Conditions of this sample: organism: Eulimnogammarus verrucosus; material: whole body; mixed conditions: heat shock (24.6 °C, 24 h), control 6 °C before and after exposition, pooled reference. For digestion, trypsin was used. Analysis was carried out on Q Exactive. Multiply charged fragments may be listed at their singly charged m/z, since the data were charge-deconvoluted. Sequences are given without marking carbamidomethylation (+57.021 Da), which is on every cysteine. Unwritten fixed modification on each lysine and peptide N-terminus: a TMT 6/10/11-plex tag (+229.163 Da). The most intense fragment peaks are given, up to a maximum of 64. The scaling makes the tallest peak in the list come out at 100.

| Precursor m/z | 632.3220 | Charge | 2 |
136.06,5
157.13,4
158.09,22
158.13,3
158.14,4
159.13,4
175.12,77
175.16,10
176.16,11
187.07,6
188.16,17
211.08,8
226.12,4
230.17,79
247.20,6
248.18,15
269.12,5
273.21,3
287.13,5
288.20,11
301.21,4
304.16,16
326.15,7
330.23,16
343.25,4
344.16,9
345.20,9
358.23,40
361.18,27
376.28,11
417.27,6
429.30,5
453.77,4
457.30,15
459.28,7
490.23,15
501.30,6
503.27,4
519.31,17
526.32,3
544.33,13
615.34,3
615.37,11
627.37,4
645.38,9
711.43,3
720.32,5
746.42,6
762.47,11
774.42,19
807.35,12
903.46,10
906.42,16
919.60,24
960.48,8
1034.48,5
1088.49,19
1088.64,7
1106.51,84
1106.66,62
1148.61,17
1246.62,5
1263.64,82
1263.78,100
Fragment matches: 175.12 (y1); 304.16 (y2); 361.18 (y3); 490.23 (y4); 720.32 (y6); 807.35 (y7); 906.42 (y8); 358.23 (b1); 457.30 (b2); 544.33 (b3); 645.38 (b4); 774.42 (b5); 903.46 (b6); 960.48 (b7); 158.09 (y1-NH3); 287.13 (y2-NH3); 344.16 (y3-NH3); 526.32 (b3-H2O); 627.37 (b4-H2O); 330.23 (a1); 429.30 (a2); 746.42 (a5); 1263.64 (prec); 230.17 (intact tag)
Likeliest peptide: QVSTEEGER 99%
Elemental formula: C48[13C]4H87N14[15N]O21
Mass error: -0.9 ppm
Intensity explained: 48%
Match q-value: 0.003
Residues the ladder does not order: none